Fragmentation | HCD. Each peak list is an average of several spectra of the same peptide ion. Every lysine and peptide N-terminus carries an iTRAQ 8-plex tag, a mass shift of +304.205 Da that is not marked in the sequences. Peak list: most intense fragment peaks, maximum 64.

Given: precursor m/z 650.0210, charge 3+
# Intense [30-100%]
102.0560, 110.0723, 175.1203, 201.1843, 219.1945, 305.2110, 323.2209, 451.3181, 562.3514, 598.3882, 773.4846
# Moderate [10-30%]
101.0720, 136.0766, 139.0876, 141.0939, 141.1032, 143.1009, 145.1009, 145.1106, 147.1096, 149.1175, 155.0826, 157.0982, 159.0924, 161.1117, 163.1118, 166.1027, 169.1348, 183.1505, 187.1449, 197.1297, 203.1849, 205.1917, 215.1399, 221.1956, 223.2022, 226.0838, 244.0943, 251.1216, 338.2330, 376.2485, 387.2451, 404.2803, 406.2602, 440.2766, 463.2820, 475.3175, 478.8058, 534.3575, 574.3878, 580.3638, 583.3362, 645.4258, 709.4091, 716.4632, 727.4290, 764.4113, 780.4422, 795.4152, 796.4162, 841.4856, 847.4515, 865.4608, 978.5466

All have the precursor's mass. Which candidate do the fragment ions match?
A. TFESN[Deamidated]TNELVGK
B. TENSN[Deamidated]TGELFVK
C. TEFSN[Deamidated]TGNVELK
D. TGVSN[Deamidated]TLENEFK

TGVSN[Deamidated]TLENEFK, listed as D. b and y ions that find a matching peak: 2 for A, 2 for B, 2 for C and 10 for D.

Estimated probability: 0.99
Identified fragments: 451.3181 y1, 598.3882 y2, 727.4290 y3, 841.4856 y4, 406.2602 b1, 463.2820 b2, 562.3514 b3, 764.4113 b5, 865.4608 b6, 978.5466 b7, 709.4091 y3-H2O, 847.4515 b6-H2O, 534.3575 a3, 102.0560 imm. E, 305.2110 whole tag